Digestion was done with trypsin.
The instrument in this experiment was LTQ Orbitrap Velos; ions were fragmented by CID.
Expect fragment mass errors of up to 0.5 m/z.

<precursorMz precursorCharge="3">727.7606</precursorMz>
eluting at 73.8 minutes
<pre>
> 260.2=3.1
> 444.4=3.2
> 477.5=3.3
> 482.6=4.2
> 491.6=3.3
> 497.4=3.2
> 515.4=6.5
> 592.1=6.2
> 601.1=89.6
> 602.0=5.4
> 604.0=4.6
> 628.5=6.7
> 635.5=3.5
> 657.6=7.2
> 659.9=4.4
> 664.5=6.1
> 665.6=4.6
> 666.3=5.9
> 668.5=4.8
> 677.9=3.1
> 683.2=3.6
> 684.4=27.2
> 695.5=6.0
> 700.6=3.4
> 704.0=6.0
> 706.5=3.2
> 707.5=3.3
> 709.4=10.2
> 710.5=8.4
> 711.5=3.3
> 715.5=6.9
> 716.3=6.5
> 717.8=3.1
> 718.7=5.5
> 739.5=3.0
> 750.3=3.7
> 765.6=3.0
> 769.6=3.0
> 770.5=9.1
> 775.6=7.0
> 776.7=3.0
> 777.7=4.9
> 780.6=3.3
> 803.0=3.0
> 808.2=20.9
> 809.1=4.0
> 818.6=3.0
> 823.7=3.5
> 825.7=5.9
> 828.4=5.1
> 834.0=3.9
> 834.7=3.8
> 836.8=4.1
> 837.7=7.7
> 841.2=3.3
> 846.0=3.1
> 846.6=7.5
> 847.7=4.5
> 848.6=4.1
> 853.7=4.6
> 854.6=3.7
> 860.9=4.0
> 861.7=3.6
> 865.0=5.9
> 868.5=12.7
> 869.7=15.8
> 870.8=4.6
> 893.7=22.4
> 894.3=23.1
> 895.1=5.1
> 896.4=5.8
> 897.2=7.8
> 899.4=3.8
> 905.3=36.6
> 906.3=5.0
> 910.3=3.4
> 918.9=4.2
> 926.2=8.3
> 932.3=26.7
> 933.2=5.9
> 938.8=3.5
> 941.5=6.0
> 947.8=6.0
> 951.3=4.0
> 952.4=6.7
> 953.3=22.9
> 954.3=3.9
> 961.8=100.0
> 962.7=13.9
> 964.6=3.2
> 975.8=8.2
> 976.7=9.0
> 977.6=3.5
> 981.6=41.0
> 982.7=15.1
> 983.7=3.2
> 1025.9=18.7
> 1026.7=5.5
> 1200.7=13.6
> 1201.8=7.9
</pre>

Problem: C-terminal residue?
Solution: Leucine or isoleucine (L/I)

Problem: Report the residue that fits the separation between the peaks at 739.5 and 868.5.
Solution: A gap of 129.0 fits glutamate (E), residue mass 129.0.

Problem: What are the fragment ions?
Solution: 260.2 y2 | 444.4 y4 | 515.4 y5 | 601.1 y11++ | 628.5 y6 | 684.4 b19+++ or y19-H2O+++ | 739.5 b7 | 775.6 y7 | 776.7 y7 M+1 | 846.6 y8 | 847.7 y8 M+1 | 868.5 b8 | 869.7 b16++ | 905.3 b17++ | 961.8 b18++ | 975.8 y9 | 981.6 b9 | 982.7 b9 M+1 | 1025.9 b19++ or y19-H2O++ | 1200.7 y11 | 1201.8 y11 M+1

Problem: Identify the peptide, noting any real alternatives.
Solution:
  LKQVGNVEIPQEAFLAALKI [confident]